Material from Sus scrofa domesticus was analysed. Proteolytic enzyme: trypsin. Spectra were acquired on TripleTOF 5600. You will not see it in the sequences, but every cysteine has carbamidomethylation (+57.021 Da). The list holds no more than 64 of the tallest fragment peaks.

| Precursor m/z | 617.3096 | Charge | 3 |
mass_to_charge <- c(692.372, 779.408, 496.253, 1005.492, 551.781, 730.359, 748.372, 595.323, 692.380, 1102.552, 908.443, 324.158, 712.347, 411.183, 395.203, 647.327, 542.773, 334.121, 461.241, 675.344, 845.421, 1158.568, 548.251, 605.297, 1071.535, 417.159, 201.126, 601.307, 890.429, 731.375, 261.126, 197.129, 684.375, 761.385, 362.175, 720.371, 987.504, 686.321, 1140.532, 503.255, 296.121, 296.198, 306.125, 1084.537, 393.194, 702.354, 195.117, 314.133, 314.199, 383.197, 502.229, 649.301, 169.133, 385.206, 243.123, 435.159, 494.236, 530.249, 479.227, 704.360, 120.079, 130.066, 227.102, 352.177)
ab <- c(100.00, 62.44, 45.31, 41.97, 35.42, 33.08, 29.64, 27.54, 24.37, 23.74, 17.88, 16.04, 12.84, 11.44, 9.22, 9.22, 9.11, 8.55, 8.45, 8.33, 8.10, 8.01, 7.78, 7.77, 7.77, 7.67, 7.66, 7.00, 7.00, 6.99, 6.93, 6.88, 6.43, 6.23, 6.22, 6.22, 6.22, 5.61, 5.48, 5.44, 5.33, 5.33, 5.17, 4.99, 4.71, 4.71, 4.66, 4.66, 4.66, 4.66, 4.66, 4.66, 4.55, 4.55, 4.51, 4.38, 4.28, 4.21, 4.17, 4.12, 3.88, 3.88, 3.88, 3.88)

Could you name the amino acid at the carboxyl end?
Arginine, written R.

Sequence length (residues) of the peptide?
16 residues in total.

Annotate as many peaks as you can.
395.203	y(3) +GYR
496.253	y(4) +T
595.323	y(5) +V
692.372	y(6) +P
779.408	y(7) +S
908.443	y(8) +E
1005.492	y(9) +P
503.255	y(9)++
1102.552	y(10) +P
551.781	y(10)++
201.126	b(2) +VT
461.241	b(4) +IM[+15.9949]
647.327	b(5) +W
748.372	b(6) +T
845.421	b(7) +P
1071.535	b(9) +PE
1158.568	b(10) +S
479.227	y(4)-NH3
675.344	y(6)-NH3
761.385	y(7)-H2O
890.429	y(8)-H2O
987.504	y(9)-H2O
1084.537	y(10)-H2O
542.773	y(10)-H2O++
296.198	b(3)-H2O
684.375	b(6)-CH4SO
730.359	b(6)-H2O
1140.532	b(10)-H2O
169.133	PV-CO internal
197.129	PV internal
227.102	PE internal
261.126	IM[+15.9949] internal
314.133	PES internal
324.158	PPE internal
334.121	M[+15.9949]W internal
362.175	TIM[+15.9949] internal
385.206	SPVT internal

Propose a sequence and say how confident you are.
VTIM[+15.9949]WTPPESPVTGYR
ID confidence: 0.99
Next best: none in contention

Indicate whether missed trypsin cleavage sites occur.
No missed sites.